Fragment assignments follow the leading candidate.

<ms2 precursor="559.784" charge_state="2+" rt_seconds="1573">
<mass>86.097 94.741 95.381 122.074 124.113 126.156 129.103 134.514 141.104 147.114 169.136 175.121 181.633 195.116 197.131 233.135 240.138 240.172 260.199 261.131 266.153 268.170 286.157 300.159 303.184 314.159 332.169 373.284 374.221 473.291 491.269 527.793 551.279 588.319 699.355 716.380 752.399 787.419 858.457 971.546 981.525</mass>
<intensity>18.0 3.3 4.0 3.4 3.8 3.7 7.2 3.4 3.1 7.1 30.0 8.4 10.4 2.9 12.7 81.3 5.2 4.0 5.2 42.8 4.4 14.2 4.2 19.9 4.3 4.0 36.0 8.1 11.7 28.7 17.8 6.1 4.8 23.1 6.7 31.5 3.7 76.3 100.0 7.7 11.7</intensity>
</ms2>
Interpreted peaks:
y1 +R	175.121
y2 +Q	303.184
y3 +A	374.221
y4 +V	473.291
y5 +D	588.319
y6 +Q	716.380
y7 +A	787.419
y8 +A	858.457
y9 +L	971.546
b2 +M[Oxidation]L	261.131
b3 +A	332.169
y2-NH3	286.157
y6-NH3	699.355
b2-CH4SO	197.131
b3-CH4SO	268.170
b3-H2O	314.159
a2	233.135
precursor-CH4SO²⁺	527.793
precursor-NH3²⁺	551.279
immonium L/I	86.097
Best match: M[Oxidation]LAAQDVAQR (0.99)
Formula: C45H79N15O16S
Intensity explained: 76%
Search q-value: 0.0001
Measured neutral mass: 1117.553 Da
Specificity: one end was not made by the enzyme
Order not shown by the fragments: none

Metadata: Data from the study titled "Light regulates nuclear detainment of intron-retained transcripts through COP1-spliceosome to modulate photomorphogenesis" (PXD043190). Taxonomy: Arabidopsis thaliana. Experimental condition: genotype: DCS3 overexpression (HA tag); treatment: immunoprecipitation bait DCS3 (HA tag). Proteins were proteolysed with trypsin. MS instrument: Orbitrap Fusion | fragmentation: HCD.